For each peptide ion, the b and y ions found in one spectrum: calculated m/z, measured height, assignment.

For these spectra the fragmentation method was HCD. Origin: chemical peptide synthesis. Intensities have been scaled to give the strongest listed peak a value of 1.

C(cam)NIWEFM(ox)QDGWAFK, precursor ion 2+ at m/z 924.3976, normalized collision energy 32
```text
275.081|1.000 b2
388.165|0.520 b3
608.319|0.250 y5
1145.508|0.180 y9
294.181|0.170 y2
1274.551|0.160 y10
365.218|0.130 y3
1460.630|0.130 y11
147.113|0.100 y1
723.346|0.100 y6
998.440|0.090 y8
574.244|0.080 b4
851.405|0.080 y7
703.287|0.070 b5
551.298|0.020 y4
850.355|0.020 b6
```

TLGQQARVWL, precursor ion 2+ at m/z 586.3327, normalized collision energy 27
```text
957.526|1.000 y8
772.446|0.240 y6
215.139|0.220 b2
854.484|0.220 b8
644.388|0.170 y5
318.181|0.090 y2
573.351|0.080 y4
900.505|0.080 y7
132.102|0.070 y1
520.785|0.070 b9^2+
755.416|0.070 b7
1040.564|0.050 b9
427.746|0.040 b8^2+
378.212|0.030 b7^2+
272.160|0.020 b3
400.219|0.020 b4
535.809|0.020 y9^2+
```

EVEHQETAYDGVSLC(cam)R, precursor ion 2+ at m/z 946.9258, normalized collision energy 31
```text
691.356|1.000 y6
768.349|0.839 y13^2+
1270.573|0.726 y11
1141.531|0.548 y10
969.446|0.516 y8
1398.632|0.484 y12
623.278|0.403 b5
1040.483|0.387 y9
495.220|0.371 b4
752.321|0.290 b6
535.266|0.274 y4
832.870|0.242 y14^2+
806.383|0.161 y7
924.406|0.113 b8
175.119|0.097 y1
853.369|0.081 b7
```

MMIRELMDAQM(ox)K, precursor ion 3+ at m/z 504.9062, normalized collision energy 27
```text
691.335|1.000 y11^2+
625.815|0.970 y10^2+
608.271|0.340 y5
774.400|0.260 b6
493.244|0.190 y4
739.311|0.130 y6
263.088|0.120 b2
661.316|0.110 b5
569.273|0.100 y9^2+
294.148|0.080 y2
147.113|0.040 y1
331.162|0.040 b5^2+
387.704|0.040 b6^2+
370.159|0.030 y6^2+
422.207|0.030 y3
905.441|0.030 b7
304.639|0.020 y5^2+
510.737|0.020 b8^2+
610.285|0.020 b10^2+
1020.468|0.020 b8
247.126|0.010 y4^2+
```

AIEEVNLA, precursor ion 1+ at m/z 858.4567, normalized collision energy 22
```text
769.409|1.000 b7
542.282|0.430 b5
656.325|0.420 b6
443.214|0.300 b4
416.250|0.070 y4
674.336|0.060 y6
314.171|0.040 b3
545.293|0.040 y5
317.182|0.030 y3
185.128|0.020 b2
```

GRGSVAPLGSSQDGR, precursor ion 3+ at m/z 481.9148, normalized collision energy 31
```text
528.289|1.000 b6
706.311|0.720 y7
313.174|0.400 b7^2+
232.140|0.190 y2
649.290|0.170 y6
819.396|0.160 y8
562.258|0.150 y5
458.728|0.130 y9^2+
457.252|0.100 b5
475.226|0.090 y4
738.426|0.070 b8
347.167|0.060 y3
916.448|0.060 y9
795.447|0.050 b9
175.119|0.040 y1
264.648|0.030 b6^2+
398.227|0.030 b9^2+
281.633|0.020 y5^2+
369.716|0.020 b8^2+
325.149|0.010 y6^2+
358.183|0.010 b4
```